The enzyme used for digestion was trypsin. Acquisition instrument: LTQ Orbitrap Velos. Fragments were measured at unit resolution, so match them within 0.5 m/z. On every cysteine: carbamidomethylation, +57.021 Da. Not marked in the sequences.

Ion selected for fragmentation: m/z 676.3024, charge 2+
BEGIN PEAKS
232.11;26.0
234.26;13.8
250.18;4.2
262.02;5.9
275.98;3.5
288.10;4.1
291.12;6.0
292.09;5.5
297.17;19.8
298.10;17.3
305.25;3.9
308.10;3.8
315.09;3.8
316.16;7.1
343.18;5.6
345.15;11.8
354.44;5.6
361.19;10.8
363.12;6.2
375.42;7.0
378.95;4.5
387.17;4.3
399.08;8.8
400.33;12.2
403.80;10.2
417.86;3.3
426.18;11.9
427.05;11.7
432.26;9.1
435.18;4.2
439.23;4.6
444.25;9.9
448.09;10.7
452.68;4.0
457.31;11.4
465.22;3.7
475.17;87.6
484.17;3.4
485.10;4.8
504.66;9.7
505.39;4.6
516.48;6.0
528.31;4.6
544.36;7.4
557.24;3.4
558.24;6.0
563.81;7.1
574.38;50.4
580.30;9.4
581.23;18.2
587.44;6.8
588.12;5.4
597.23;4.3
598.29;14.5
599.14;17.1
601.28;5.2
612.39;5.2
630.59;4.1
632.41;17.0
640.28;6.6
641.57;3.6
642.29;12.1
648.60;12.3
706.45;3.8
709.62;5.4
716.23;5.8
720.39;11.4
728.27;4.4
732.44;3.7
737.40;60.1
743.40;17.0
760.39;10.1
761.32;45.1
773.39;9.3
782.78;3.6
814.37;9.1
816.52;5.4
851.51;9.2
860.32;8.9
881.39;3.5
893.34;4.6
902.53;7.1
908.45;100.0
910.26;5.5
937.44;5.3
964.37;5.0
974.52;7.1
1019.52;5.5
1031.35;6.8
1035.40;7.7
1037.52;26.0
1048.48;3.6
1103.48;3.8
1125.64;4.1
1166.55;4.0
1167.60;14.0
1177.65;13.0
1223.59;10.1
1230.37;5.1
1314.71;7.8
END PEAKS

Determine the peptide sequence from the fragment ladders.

Precursor m/z = 676.3024, charge = 2+, neutral mass = 1350.590 Da.

y ladder from the C-terminus, baseline water + proton = 19.018:
y2 232.11: +213.09 = a gap that fits G + R, or N + V (order open)
y3 361.19: +129.08 = E
y4 475.17: +113.98 = N
y5 574.38: +99.21 = V
y6 737.40: +163.02 = Y
y7 851.51: +114.11 = N
y8 908.45: +56.94 = G
y9 1037.52: +129.07 = E
y10 1166.55: +129.03 = E
y11 1223.59: +57.04 = G
Remaining mass between the last y ion and MH+: 128.01 = K/Q

We read the b series from the N-terminus, starting from a proton (1.007):
b(n) 315.09: +314.08 = a gap that fits K/Q + W (order open)
b(n) 444.25: +129.16 = E
b(n) 1177.65: +733.40 = a gap that this step does not resolve
Delta (MH+ - H2O - last b): 155.94 = R

Given the precursor mass, the b ion at 1177.65 and the y ion at 232.11 break bonds that are 57.16 apart: G

The matched peptide reads QGEEGNYVNEGR and has a calculated mass of 1350.580 Da. The steps do not tell K from Q, so the letters chosen there are not shown by the ladders.

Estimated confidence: 0.99
Ion assignments:
y2: 232.11
b3-H2O: 297.17
b3: 315.09
y3-H2O: 343.18
y3: 361.19
b4-H2O: 426.18
b4: 444.25
y4-H2O: 457.31
y4: 475.17
b5-NH3: 484.17
y5-NH3: 557.24
y5: 574.38
b6-H2O: 597.23
b6-NH3: 598.29
y6-NH3: 720.39
y6: 737.40
b7-H2O: 760.39
b7-NH3: 761.32
y7: 851.51
b8-NH3: 860.32
y8: 908.45
b9-NH3: 974.52
y9-H2O: 1019.52
y9: 1037.52
b10-NH3: 1103.48
y10: 1166.55
b11: 1177.65
y11: 1223.59